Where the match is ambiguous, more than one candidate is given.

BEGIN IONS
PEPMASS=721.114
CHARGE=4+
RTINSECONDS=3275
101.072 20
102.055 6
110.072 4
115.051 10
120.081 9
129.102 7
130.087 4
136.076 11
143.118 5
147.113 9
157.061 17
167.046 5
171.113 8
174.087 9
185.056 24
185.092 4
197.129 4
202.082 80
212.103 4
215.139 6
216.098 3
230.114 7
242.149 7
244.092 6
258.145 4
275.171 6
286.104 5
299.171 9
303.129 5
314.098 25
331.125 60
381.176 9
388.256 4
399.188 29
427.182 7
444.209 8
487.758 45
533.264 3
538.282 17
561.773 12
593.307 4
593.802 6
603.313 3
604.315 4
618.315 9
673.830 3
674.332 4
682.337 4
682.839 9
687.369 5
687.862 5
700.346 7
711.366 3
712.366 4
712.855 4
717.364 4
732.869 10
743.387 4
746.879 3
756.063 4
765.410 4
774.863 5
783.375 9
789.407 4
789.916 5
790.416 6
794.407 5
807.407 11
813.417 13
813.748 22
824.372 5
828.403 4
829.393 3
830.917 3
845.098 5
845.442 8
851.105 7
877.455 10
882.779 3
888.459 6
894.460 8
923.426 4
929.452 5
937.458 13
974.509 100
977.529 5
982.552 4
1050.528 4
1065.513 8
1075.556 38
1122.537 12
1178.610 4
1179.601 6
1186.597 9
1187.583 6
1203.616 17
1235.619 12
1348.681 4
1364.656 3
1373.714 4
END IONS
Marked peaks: y8 = 974.509, y8^2+ = 487.758, y9^2+ +T = 538.282, y10 +Q = 1203.616, y12 +GL = 1373.714, y12^2+ = 687.369, y20^3+ = 756.063, y21^3+ +D = 794.407, y22^3+ +G = 813.417, y23^3+ +L = 851.105, b2 +SN = 202.082, b3 +E = 331.125, b4 +L = 444.209, b15^2+ = 783.375, y10-NH3 = 1186.597, y10-H2O^2+ = 593.307, y10-NH3^2+ = 593.802, y19-NH3^2+ = 1075.556, b2-NH3 = 185.056, b3-NH3 = 314.098, b4-NH3 = 427.182, b15-NH3^2+ = 774.863, b16-H2O^2+ = 830.917, a2 = 174.087, a3 = 303.129, int LQG = 299.171, imm(Q) = 101.072, imm(E) = 102.055, imm(H) = 110.072, y22^3+ iso1 = 813.748
Sequences that fit:
#1 SNELGDVGVHC(cam)VLQGLQTPSC(cam)KIQ(deam)KL: good
#2 SNELGDVGVHC(cam)VLQGLQ(deam)TPSC(cam)KIQKL: speculative
The doubt is over which residue is modified.
Elemental formula: C122H205N35O41S2
Monoisotopic mass: 2880.4474 Da
Intensity explained: 56%
Protein: Ribonuclease inhibitor (RNH1, P13489)
Position in protein: 65-90
Protein's organism: Homo sapiens
Precursor neutral mass: 2880.427 Da
Residues whose order the peaks leave open: S1-N2, V7-Q14, P19-L26

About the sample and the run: The sample derives from Homo sapiens. Sample conditions: strain: Jurkat; extract: K-GG peptide immunoprecipitation; method: SILAC triple labelling (light/medium/heavy), basic reversed-phase fractionation; fraction: basic reversed-phase fraction 1. Fragmentation type: HCD.